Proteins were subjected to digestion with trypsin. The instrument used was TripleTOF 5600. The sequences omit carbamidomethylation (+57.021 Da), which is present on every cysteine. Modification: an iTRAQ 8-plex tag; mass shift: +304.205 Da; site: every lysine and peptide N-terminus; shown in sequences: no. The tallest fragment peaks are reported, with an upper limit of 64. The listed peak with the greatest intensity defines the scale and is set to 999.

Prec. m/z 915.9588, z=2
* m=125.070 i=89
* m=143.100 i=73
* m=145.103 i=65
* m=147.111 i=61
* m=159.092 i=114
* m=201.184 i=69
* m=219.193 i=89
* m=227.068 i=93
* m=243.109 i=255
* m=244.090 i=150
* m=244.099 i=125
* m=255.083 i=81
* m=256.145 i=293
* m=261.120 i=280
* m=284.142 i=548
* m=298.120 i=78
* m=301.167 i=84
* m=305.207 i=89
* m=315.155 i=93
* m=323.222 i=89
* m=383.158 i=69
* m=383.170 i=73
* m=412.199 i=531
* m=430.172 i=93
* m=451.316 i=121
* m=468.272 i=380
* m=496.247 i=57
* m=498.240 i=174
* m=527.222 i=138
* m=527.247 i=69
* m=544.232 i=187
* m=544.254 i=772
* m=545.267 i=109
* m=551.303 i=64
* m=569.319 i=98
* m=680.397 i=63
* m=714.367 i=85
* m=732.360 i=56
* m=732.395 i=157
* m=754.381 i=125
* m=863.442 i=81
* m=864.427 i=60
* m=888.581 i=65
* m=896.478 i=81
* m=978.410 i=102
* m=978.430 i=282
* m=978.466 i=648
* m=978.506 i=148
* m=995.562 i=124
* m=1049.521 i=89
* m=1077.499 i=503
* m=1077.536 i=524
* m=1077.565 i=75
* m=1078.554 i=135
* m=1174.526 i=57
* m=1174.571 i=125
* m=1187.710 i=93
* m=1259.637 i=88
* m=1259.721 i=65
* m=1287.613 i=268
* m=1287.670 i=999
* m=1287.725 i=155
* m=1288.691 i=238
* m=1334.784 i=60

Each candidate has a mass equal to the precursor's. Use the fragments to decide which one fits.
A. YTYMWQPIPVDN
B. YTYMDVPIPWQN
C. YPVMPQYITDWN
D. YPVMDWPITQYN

The peptide is YTYMDVPIPWQN (B).

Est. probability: 99%
Identified fragments: 1287.67 [b8]; 544.25 [y4]; 978.47 [b5]; 284.14 [internal-PW]; 412.20 [internal-PWQ]; 1077.54 [b6]; 468.27 [b1]; 256.15 [internal-PW-CO]; 261.12 [y2]; 243.11 [y2-H2O]; 732.40 [b3]; 244.09 [y2-NH3]; 527.22 [y4-NH3]; 1174.57 [b7]; 754.38 [y6]; 159.09 [imm W]; 569.32 [b2]; 430.17 [y3-NH3]; 714.37 [b3-H2O]; 863.44 [b4]; 551.30 [b2-H2O]